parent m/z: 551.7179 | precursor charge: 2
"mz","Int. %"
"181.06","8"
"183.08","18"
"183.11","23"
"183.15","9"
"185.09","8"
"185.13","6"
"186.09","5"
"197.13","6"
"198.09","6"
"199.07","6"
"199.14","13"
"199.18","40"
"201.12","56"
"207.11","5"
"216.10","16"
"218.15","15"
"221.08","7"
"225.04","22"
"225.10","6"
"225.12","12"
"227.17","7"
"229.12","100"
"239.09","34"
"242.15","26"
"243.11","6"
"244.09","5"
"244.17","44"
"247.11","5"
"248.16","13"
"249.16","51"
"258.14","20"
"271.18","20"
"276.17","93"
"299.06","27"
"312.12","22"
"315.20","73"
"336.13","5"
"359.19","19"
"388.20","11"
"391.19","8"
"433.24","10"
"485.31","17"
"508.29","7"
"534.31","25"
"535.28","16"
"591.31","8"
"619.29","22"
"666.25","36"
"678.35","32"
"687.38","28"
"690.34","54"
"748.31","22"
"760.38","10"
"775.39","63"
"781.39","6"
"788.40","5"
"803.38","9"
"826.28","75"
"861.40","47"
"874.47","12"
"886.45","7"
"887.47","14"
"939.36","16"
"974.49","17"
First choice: YLC[Carbamidomethyl]C[Carbamidomethyl]DDTR, firm
Modified residues: carbamidomethylation on C3 and carbamidomethylation on C4
Elemental formula: C43H67N13O17S2
Calculated monoisotopic mass: 1101.4219 Da
Precursor mass error: -0.6 ppm
Share of listed intensity explained: 19%
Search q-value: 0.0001
Measured neutral mass: 1101.421 Da
Fragment annotation:
ion	m/z
y2	276.17
y3	391.19
y5	666.25
y6	826.28
y7	939.36
a2	249.16

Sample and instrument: The analysed material came from Homo sapiens. The sample: strain: SupT1; material: whole-cell lysate; dataset: whole-cell proteome. Enzyme used for proteolysis: trypsin. Data acquired on Q Exactive. Processing: isotope clusters collapsed and converted to charge 1; other peaks left as measured.